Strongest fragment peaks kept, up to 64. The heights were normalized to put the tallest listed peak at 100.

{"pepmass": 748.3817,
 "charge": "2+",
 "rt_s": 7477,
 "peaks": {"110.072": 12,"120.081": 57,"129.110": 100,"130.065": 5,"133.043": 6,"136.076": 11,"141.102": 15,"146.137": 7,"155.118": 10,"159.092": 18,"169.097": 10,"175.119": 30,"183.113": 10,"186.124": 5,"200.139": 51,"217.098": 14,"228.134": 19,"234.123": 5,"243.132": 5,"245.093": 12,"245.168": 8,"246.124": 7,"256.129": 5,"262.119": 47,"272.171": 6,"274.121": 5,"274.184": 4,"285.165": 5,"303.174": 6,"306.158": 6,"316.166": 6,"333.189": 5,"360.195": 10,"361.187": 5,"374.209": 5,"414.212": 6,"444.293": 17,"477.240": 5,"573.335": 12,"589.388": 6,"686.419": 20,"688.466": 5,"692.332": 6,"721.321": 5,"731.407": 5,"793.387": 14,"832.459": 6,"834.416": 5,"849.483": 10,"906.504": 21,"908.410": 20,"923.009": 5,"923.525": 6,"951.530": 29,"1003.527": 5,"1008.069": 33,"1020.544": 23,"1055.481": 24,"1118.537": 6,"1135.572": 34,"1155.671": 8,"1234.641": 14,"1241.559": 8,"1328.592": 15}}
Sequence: FNVDNGYLEGLVR
Confidence: 99%
PTMs: none
Chemical formula: C67H102N18O21
Precursor mass error: +1.4 ppm
Explained intensity: 38%
Bonds covered: 10 of 12
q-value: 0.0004
From protein: V-type proton ATPase subunit d 1 (ATP6V0D1, P61421)
Location: 9-21
Neutral mass: 1494.749 Da
Specificity: one end was not made by the enzyme
Residues whose order the peaks leave open: F1-N2, G10-L11
Assignments: 120.08 immonium F, 262.12 b2, 1135.57 y10, 175.12 y1, 1020.54 y9, 906.50 y8, 686.42 y6, 444.29 y4, 1234.64 y11, 573.34 y5, 245.09 b2-NH3, 136.08 immonium Y, 849.48 y7, 832.46 y7-NH3, 1118.54 y10-NH3, 234.12 a2, 333.19 a3, 361.19 b3, 1003.53 y9-NH3, 274.18 y2

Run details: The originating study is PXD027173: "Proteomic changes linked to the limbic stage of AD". Sample organism: Homo sapiens. The sample: material: brain tissue, entorhinal cortex; clinical group: Alzheimer's disease (Braak stage III-IV); extract: NAS-d3 chemical acetylation, unenriched peptides (global proteome and acetylome). The peptides result from digestion with trypsin. Fragmentation was carried out by HCD, with Q Exactive HF as the instrument.